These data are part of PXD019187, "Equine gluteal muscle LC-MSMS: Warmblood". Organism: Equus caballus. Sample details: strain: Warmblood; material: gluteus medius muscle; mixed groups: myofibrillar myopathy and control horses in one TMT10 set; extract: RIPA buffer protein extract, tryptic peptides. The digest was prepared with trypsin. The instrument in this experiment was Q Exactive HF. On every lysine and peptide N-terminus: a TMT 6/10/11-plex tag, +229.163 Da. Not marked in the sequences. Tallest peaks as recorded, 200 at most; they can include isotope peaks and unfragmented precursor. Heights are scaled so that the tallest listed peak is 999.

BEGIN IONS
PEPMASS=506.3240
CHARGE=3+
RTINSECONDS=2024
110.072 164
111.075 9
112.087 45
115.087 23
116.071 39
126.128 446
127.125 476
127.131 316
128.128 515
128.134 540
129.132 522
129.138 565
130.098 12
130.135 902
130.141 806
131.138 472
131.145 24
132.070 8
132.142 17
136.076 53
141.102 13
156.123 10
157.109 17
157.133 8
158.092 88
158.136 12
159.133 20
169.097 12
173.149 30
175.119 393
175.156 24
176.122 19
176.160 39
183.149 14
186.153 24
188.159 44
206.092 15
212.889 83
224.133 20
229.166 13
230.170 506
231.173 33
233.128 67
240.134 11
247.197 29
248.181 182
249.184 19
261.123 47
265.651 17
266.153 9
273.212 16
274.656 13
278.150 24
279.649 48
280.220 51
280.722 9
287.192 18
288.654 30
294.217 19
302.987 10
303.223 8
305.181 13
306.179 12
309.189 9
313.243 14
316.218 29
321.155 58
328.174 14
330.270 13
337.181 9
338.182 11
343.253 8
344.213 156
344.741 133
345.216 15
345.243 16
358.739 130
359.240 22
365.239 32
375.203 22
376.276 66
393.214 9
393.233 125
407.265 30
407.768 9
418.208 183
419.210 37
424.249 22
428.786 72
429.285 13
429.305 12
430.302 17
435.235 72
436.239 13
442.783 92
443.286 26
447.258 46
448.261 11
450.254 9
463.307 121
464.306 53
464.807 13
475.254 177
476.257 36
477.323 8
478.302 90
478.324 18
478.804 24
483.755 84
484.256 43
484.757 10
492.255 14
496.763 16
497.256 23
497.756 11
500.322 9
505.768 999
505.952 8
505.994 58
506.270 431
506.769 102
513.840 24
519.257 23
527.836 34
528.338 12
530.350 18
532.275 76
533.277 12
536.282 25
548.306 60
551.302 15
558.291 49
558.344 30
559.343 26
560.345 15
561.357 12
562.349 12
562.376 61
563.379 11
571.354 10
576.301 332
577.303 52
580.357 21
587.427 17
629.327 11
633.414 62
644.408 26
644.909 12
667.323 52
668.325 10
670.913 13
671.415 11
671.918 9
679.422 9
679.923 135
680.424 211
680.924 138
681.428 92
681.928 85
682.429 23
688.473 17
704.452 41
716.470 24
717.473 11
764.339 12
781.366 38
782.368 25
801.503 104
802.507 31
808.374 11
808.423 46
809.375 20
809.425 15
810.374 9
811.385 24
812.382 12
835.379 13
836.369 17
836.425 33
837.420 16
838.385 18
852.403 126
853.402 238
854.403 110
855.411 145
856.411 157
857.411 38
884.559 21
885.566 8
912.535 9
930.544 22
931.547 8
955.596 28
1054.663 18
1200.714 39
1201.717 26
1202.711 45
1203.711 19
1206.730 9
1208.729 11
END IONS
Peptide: KEPAAVSK (0.99)
Mods: only the fixed ones | Precursor mass error: -6.0 ppm | Intensity explained: 49% | Cleavages seen: 7 of 7 | Protein match: Triadin (TRDN, A0A9L0SGU7) | Species: Equus caballus | Neutral mass: 1515.950 Da
Interpreted peaks: 376.276 y1; 463.307 y2; 562.376 y3; 633.414 y4; 704.452 y5; 801.503 y6; 930.544 y7; 587.427 b1; 294.217 b1 2+; 716.470 b2; 358.739 b2 2+; 407.265 b3 2+; 884.559 b4; 442.783 b4 2+; 955.596 b5; 478.302 b5 2+; 1054.663 b6; 527.836 b6 2+; 571.354 b7 2+; 344.213 y5-NH3 2+; 912.535 y7-H2O; 562.349 b7-H2O 2+; 688.473 a2; 500.322 precursor-H2O 3+; 230.170 tag ion; 126.128 reporter ion; 127.125 reporter ion; 127.131 reporter ion; 128.128 reporter ion; 128.134 reporter ion; 129.132 reporter ion; 129.138 reporter ion; 130.135 reporter ion; 130.141 reporter ion; 131.138 reporter ion; 131.145 reporter ion; 132.142 reporter ion 13C; 231.173 tag ion 13C; 359.240 b2 2+ 13C; 407.768 b3 2+ 13C; 443.286 b4 2+ 13C; 464.306 y2 13C; 478.804 b5 2+ 13C; 528.338 b6 2+ 13C; 563.379 y3 13C; 717.473 b2 13C; 802.507 y6 13C; 885.566 b4 13C; 931.547 y7 13C